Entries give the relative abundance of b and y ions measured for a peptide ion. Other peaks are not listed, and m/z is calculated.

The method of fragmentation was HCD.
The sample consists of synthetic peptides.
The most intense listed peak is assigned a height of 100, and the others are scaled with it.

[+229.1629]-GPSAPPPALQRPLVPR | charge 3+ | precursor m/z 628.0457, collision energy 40
175.119	41	y1
272.172	17	y2
287.192	16	b1
371.240	2	y3
384.244	3	b2
471.276	22	b3
484.324	4	y4
542.314	100	b4
573.859	5	y10^2
581.377	28	y5
622.385	16	y11^2
639.366	6	b5
651.380	6	b11^2
670.912	33	y12^2
699.906	2	b12^2
706.430	6	y13^2
749.946	3	y14^2
756.448	7	b13^2
798.473	17	y15^2
805.983	4	b14^2
833.472	5	b7
854.509	6	b15^2
865.537	5	y7
904.509	7	b8
1017.593	3	b9
1146.711	7	y10
1243.763	8	y11
1340.816	8	y12

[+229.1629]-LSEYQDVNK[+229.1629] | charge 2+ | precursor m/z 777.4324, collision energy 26
343.254	60	b1
376.276	28	y1
430.286	20	b2
490.319	38	y2
559.329	50	b3
589.387	100	y3
704.414	28	y4
722.392	25	b4
832.473	26	y5
850.451	22	b5
965.478	97	b6
995.536	38	y6
1064.546	21	b7
1124.578	14	y7
1178.589	16	b8
1211.611	55	y8

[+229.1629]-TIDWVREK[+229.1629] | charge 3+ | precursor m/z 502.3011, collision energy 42
331.218	21	b1
376.276	40	y1
380.748	3	y4^2
444.302	15	b2
473.787	62	y5^2
500.793	4	b6^2
505.318	29	y2
531.301	4	y6^2
559.329	100	b3
565.314	1	b7^2
587.843	5	y7^2
661.419	2	y3
745.408	17	b4
844.477	3	b5
1061.594	1	y6

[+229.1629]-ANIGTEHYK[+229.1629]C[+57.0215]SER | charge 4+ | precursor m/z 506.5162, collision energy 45
175.119	28	y1
301.207	35	b1
304.162	2	y2
391.194	5	y3
403.540	2	y7^3
415.250	100	b2
454.745	10	y5^2
476.756	1	b7^2
528.334	13	b3
536.276	20	y6^2
551.224	7	y4
585.356	22	b4
604.806	9	y7^2
686.403	9	b5
748.362	2	y10^2
815.446	7	b6
908.482	2	y5
1071.545	2	y6